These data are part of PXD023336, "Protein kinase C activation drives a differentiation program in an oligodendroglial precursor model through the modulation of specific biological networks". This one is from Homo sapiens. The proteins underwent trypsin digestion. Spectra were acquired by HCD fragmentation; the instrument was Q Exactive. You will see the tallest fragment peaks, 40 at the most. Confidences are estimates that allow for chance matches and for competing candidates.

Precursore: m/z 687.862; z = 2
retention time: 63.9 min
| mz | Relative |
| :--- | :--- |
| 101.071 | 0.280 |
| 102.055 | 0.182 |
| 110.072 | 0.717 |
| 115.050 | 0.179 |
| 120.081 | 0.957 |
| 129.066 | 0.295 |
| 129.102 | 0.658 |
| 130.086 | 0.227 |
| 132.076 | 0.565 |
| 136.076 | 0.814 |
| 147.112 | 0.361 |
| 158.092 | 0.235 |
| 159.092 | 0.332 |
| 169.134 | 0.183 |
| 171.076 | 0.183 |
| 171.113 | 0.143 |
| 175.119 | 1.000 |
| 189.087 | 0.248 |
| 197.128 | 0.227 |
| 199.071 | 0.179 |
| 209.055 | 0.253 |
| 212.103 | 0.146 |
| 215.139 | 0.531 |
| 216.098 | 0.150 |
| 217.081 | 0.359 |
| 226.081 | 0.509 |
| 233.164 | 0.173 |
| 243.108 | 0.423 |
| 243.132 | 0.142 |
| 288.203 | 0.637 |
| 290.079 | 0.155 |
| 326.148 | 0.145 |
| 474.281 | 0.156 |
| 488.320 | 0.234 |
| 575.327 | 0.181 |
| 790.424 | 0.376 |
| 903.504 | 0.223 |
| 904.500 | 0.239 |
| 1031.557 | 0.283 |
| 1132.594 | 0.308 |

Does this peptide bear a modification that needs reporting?
None to report.

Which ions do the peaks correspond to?
y1 175.12 | y2 288.20 | y3 474.28 | y4 575.33 | y6 790.42 | y7 903.50 | y8 1031.56 | b2 243.11 | y1-NH3 158.09 | b2-NH3 226.08 | b3-H2O 326.15 | Q immonium 101.07 | W immonium 159.09 | y7+i 904.50

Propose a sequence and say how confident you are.
1. NQTQLNTTWLR: confident

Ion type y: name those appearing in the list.
y1, y2, y3, y4, y6, y7 and y8.

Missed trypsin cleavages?
None.

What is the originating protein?
Pseudouridylate synthase 7 homolog (PUS7, Q96PZ0), residues 651 to 661.

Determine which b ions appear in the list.
b2.